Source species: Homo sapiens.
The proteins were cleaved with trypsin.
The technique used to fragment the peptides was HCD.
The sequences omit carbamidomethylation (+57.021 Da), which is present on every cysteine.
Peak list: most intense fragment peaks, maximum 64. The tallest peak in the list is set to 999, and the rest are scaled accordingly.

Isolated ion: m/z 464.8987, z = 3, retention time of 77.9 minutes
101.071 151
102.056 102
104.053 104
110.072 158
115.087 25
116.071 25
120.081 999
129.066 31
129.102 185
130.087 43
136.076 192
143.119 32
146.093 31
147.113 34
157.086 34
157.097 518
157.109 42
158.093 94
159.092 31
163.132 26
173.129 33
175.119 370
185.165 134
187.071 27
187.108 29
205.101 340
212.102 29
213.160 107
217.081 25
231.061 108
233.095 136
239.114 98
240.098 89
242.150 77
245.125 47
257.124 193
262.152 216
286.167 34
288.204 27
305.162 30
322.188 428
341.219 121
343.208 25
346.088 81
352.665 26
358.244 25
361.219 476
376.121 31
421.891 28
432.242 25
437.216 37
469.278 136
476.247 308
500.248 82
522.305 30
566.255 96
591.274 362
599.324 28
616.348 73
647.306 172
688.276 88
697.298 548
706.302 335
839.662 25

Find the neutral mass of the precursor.
Result 1391.674 Da; calc: (m/z − 1.00728) × 3.

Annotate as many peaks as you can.
y1 = 175.119, y2 = 262.152, y3 = 361.219, y4 = 476.247, y5 = 591.274, y6 = 706.302, y11^2+ = 647.306, b2 = 213.160, b3 = 341.219, b4 = 469.278, b5 = 616.348, y1-H2O = 157.109, y1-NH3 = 158.093, y2-NH3 = 245.125, y3-H2O = 343.208, b5-NH3 = 599.324, a2 = 185.165, internal-AD = 187.071, internal-VS = 187.108, internal-DN(deam) = 231.061, internal-LQ = 242.150, internal-QQ = 257.124, internal-DN(deam)D = 346.088, Q immonium = 101.071, F immonium = 120.081

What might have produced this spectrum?
VLQQFADN(deam)DVSR - 0.99

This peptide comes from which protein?
Peroxisomal multifunctional enzyme type 2 (HSD17B4, P51659), residues 544 to 555.